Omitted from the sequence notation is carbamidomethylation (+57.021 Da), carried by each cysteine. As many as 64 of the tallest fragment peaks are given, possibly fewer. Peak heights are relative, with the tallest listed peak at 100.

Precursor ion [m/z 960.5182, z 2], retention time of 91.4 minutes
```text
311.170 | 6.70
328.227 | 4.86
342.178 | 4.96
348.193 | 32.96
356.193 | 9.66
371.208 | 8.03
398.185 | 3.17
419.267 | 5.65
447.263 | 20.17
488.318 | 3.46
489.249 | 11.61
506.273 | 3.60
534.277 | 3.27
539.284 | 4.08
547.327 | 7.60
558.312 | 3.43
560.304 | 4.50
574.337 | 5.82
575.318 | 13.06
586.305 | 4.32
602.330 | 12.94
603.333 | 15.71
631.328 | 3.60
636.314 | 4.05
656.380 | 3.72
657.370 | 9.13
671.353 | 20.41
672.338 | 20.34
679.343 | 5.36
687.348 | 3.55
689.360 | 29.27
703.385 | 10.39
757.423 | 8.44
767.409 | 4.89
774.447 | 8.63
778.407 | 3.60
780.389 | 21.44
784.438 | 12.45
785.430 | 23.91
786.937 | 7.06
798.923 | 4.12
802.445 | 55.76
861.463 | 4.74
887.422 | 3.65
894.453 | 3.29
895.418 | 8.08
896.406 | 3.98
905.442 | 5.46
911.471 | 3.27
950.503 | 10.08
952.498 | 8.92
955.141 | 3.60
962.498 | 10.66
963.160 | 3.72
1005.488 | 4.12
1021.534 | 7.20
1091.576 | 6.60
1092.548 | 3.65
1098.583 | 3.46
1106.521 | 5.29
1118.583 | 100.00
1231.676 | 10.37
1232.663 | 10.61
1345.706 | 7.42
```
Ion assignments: 679.343 y5, 780.389 y6, 950.503 y8, 1021.534 y9, 1118.583 y10, 1231.676 y11, 1345.706 y12, 786.937 y14++, 348.193 b3, 447.263 b4, 575.318 b5, 689.360 b6, 802.445 b7, 778.407 y14-NH3++, 671.353 b6-H2O, 672.338 b6-NH3, 784.438 b7-H2O, 785.430 b7-NH3, 419.267 a4, 547.327 a5, 774.447 a7, 342.178 internal VQN, 356.193 internal QNI, 489.249 internal FVQN
Call: SIFVQNIPAGITEDLFR, secure, 99%
PTMs: none
Chemical formula: C88H138N22O26
Precursor error: +3.4 ppm
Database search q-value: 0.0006
Neutral mass: 1919.022 Da
Residues whose order the peaks leave open: S1-F3, G10-I11, E13-R17

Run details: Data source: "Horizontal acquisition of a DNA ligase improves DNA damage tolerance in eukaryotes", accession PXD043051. Origin (species): Adineta vaga. Sample details: material: whole animal soluble protein extract. Digestion enzyme: trypsin. Instrument | timsTOF Pro.